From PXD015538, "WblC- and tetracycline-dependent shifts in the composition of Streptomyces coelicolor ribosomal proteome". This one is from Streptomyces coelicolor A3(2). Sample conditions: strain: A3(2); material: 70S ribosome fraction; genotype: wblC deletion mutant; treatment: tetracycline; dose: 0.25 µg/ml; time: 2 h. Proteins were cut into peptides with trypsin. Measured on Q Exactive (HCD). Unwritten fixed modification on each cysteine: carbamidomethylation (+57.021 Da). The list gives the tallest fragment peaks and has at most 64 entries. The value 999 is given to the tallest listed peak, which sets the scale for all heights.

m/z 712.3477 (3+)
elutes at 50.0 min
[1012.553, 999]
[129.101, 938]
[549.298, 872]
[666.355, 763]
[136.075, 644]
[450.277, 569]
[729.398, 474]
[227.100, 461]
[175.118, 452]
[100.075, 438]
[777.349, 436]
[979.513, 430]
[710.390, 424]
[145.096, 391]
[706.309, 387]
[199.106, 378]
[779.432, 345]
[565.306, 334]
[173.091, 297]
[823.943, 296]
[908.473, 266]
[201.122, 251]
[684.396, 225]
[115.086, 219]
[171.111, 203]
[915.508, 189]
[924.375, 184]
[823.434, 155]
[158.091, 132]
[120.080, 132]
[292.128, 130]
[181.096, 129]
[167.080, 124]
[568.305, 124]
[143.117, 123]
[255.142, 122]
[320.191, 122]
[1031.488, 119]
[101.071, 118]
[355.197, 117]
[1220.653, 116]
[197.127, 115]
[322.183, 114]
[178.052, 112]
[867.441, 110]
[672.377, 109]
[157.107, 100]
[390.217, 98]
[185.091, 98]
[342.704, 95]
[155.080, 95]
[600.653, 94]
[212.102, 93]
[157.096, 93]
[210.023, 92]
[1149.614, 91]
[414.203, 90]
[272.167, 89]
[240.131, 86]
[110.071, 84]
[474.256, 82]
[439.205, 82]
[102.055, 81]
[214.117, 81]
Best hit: RQEYEAM[+15.9949]QAPSVGGVMLPR
Chance of being right: 0.99
Mods: oxidation on M7
Elemental formula: C90H147N27O29S2
Bond coverage: 10 of 18
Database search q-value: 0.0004
Species: Streptomyces coelicolor
Observed mass: 2134.021 Da
Ion assignments: 101.071 = imm. Q; 102.055 = imm. E; 136.075 = imm. Y; 157.107 = y1-18; 158.091 = y1-17; 175.118 = y1; 214.117 = int VGG; 255.142 = y2-17; 272.167 = y2; 355.197 = int APSV; 414.203 = b3; 672.377 = y6; 706.309 = b5; 729.398 = y7; 777.349 = b6; 915.508 = y9; 924.375 = b7; 1012.553 = y10